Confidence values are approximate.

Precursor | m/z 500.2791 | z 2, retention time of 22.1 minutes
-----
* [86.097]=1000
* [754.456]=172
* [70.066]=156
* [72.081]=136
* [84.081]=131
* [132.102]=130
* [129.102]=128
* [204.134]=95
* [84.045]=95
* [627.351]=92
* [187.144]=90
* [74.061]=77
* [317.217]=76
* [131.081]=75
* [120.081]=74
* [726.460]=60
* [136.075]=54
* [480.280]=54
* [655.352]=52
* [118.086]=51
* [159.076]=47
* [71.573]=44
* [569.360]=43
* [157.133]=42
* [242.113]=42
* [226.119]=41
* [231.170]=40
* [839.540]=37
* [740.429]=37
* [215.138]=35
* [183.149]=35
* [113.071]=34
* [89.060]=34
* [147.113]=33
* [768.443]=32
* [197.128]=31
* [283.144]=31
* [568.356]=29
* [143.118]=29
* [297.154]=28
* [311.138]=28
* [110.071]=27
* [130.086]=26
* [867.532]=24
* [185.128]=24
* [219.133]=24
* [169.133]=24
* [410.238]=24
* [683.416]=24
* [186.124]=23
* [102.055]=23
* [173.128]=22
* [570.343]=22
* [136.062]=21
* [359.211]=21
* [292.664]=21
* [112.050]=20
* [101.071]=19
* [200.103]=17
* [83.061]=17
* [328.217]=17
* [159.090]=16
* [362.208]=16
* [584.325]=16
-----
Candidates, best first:
1) ASTLFYLGK | 0.99
PTMs: none
Molecular formula: C48H74N10O13
Theoretical neutral mass: 998.5437 Da
Precursor error: -0.0 ppm
Matched intensity: 57%
From protein: Sterile alpha motif domain-containing protein 9-like (SAMD9L, Q8IVG5)
Residues: 1472-1480
Peaks accounted for: T immonium at 74.06, K-NH3 immonium at 84.08, L/I immonium at 86.10, F immonium at 120.08, y1-H2O at 129.10, y1-NH3 at 130.09, a2 at 131.08, Y immonium at 136.08, y1 at 147.11, b2 at 159.08, y2-H2O at 186.12, TL-CO internal at 187.14, TL-H2O internal at 197.13, y2 at 204.13, TL internal at 215.14, b3-H2O at 242.11, FY-CO internal at 283.14, FY internal at 311.14, y3 at 317.22, y6-NH3 2+ at 362.21, y4 at 480.28, y5 at 627.35, y6 at 740.43

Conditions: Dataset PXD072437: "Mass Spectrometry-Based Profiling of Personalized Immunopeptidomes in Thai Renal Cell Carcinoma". Sampled organism(s): Homo sapiens. Experimental condition: material: kidney tumour tissue; clinical group: renal cell carcinoma; extract: HLA class I immunopeptides (W6/32 immunoprecipitation); fraction: 5. Protease digestion: not performed. Spectra were acquired on Q Exactive HF.